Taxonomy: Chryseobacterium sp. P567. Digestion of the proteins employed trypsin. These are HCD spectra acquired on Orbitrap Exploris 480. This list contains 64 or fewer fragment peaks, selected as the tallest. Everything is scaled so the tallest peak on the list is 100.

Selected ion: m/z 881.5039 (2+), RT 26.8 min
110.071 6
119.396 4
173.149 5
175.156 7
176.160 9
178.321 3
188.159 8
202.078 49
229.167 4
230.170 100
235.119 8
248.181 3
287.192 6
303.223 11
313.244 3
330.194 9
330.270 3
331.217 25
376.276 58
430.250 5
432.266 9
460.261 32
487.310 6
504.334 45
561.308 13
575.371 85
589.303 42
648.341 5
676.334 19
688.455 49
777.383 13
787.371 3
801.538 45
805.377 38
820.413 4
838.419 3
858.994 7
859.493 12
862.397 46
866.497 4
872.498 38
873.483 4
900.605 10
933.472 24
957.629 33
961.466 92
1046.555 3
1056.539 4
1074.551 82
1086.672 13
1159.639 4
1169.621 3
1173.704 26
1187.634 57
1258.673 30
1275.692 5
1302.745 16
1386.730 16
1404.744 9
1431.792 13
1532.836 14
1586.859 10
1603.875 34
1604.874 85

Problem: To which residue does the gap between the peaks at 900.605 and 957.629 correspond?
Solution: Observed 57.024, residue mass 57.021, matched to glycine (G).

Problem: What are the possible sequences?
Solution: (+229.16)-TEESEGVIIAQK(+229.16)
Reliability: very strong, 99%

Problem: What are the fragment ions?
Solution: 376.28 -> y1; 504.33 -> y2; 575.37 -> y3; 688.46 -> y4; 801.54 -> y5; 900.61 -> y6; 957.63 -> y7; 1086.67 -> y8; 1173.70 -> y9; 1302.75 -> y10; 1431.79 -> y11; 331.22 -> b1; 460.26 -> b2; 589.30 -> b3; 676.33 -> b4; 805.38 -> b5; 862.40 -> b6; 961.47 -> b7; 1074.55 -> b8; 1187.63 -> b9; 1258.67 -> b10; 1386.73 -> b11; 487.31 -> y2-NH3; 787.37 -> b5-H2O; 1056.54 -> b8-H2O; 1169.62 -> b9-H2O; 303.22 -> a1; 432.27 -> a2; 561.31 -> a3; 648.34 -> a4; 777.38 -> a5; 933.47 -> a7; 1046.56 -> a8; 1159.64 -> a9; 872.50 -> prec-H2O++; 230.17 -> intact tag

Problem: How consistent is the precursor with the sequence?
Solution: Compared with the calculated m/z (881.5036), the error amounts to +0.4 ppm.

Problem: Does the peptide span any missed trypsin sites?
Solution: Missed sites: 0.